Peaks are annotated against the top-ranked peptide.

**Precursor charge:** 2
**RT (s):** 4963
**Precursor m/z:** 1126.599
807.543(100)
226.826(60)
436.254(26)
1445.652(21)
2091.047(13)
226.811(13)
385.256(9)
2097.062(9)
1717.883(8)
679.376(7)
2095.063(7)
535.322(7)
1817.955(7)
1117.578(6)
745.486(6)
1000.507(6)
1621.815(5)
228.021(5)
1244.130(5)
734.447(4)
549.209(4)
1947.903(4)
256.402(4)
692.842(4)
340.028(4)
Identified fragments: y3 +PIR 385.256, y7 807.543, y16 1717.883, b1 +[TMTpro]-M 436.254, b2 +V 535.322, b4 +GS 679.376, b7 +GTY 1000.507, b11 1445.652
First choice: [TMTpro]-MVGSGTYNSEDPLVLPIR (high, 90%)
Elemental formula: C93[13C]7H163N23[15N]2O31S
Calculated monoisotopic mass: 2251.1843 Da
Cleavages seen: 6 of 17
Protein match: Stress response protein (yhbH, Q6MR69)
Protein's organism: Bdellovibrio bacteriovorus
Order not fixed by the main ion series: G3-S4, G5-Y7, N8-D11, P12-L15, P16-R18

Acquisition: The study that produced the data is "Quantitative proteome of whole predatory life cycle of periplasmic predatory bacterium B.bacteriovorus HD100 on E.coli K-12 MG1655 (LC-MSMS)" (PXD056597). Sample from Bdellovibrio bacteriovorus HD100. The sample: strain: HD100 and K-12 MG1655; material: cell pellet; genotype: wild type; medium: Ca/HEPES buffer. Digestion: trypsin. Instrument for these spectra: Orbitrap Fusion Lumos.